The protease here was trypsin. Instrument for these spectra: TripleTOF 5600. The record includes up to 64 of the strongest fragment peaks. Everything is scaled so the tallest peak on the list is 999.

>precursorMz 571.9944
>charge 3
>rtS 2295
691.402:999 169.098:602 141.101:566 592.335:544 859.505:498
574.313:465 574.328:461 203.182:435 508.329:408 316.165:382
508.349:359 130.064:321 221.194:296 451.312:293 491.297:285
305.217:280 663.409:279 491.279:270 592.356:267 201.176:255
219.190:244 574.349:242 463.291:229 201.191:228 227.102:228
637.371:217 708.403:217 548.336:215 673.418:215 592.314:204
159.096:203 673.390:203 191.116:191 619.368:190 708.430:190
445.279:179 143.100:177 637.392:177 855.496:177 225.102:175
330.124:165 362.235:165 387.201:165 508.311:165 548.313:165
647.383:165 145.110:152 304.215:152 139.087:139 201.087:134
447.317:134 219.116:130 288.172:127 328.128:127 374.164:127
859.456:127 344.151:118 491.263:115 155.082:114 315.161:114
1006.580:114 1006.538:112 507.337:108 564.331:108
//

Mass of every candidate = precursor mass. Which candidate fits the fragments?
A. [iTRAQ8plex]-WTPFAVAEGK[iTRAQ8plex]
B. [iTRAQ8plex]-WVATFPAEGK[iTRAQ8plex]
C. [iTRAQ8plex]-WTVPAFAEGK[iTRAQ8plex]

Pick C, [iTRAQ8plex]-WTVPAFAEGK[iTRAQ8plex]. How many b and y ions does each candidate match? 7 for A, 6 for B and 10 for C.

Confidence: confident
Fragment matches:
305.22 → cleaved tag
316.17 → internal PAF
387.20 → internal PAFA
451.31 → y1
463.29 → a1
491.30 → b1
508.35 → y2
564.33 → a2
574.33 → b2-H2O
592.34 → b2
619.37 → y3-H2O
637.39 → y3
663.41 → a3
673.39 → b3-H2O
691.40 → b3
708.43 → y4
855.50 → y5
859.51 → b5
1006.54 → y7-NH3
1006.58 → b6